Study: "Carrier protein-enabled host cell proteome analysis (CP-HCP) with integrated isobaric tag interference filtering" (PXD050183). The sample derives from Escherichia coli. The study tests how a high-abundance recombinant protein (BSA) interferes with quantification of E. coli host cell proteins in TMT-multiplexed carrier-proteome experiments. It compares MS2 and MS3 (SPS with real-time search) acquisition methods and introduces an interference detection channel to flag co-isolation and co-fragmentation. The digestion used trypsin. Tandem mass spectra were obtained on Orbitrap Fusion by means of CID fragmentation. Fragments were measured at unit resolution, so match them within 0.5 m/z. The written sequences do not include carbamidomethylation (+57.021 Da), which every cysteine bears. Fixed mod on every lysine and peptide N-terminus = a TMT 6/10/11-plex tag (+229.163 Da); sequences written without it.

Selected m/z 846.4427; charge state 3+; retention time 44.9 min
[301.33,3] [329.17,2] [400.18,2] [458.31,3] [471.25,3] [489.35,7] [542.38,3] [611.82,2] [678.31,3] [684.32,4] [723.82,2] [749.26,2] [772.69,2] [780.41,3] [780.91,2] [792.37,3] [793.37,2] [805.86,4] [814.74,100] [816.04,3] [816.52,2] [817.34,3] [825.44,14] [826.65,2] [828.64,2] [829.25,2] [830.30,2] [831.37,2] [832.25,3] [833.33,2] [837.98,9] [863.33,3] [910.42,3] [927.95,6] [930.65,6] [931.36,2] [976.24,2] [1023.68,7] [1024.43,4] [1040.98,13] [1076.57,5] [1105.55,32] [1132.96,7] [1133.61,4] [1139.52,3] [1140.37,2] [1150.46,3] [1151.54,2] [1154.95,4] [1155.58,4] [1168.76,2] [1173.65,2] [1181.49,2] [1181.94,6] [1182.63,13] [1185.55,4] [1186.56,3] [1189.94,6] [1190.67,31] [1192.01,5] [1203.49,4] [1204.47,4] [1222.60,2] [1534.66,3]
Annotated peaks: 301.33 -> a1, 458.31 -> y4, 837.98 -> y14²⁺, 930.65 -> y16²⁺, 976.24 -> b15²⁺, 1040.98 -> b16²⁺, 1132.96 -> b18²⁺, 1133.61 -> b8-H2O, 1222.60 -> b9
Ranked matches: {"VYGENACQALFQSRPEAIVR": "99%"}
PTMs: only the fixed ones
Calculated mass: 2536.3059 Da
Mass error: +0.1 ppm
Share of listed intensity explained: 12%